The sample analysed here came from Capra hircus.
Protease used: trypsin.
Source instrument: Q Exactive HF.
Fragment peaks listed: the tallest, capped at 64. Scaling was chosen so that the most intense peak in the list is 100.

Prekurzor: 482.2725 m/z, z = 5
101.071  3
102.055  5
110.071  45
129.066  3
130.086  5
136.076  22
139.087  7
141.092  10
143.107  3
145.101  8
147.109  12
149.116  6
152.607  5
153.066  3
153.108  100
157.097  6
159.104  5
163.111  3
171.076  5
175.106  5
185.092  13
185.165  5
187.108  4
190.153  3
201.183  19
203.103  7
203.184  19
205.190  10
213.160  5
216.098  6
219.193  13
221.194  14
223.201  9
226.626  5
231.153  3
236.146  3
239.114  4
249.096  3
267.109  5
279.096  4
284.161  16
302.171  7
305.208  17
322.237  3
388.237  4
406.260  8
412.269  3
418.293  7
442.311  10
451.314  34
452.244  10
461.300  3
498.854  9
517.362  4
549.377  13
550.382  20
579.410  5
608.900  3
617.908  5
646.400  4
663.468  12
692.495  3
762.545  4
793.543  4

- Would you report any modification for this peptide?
  Yes, as follows: an iTRAQ 8-plex tag on the N-terminus, oxidation on M1, an iTRAQ 8-plex tag on K11 and an iTRAQ 8-plex tag on K12.

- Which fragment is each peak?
  y(1) +K[iTRAQ8plex]: 451.314
y(2)++ +K[iTRAQ8plex]: 442.311
y(3)++ +I: 498.854
y(4)++ +T: 549.377
y(5)++ +H: 617.908
y(5)+++: 412.269
b(1) +[iTRAQ8plex]-M[Oxidation]: 452.244
y(5)-H2O++: 608.900
immonium E: 102.055
immonium H: 110.071
immonium Y: 136.076

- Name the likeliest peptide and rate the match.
  * [iTRAQ8plex]-M[Oxidation]TNYDVEHTIK[iTRAQ8plex]K[iTRAQ8plex], probability 99%

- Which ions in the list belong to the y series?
  y1, y2, y3, y4 and y5.

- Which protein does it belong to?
  Annexin (A0A8C2RM88), residues 641 to 652; number of other genes with the same peptide: 2.

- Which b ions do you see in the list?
  b1.

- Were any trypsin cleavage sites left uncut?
  1 in total, after K11.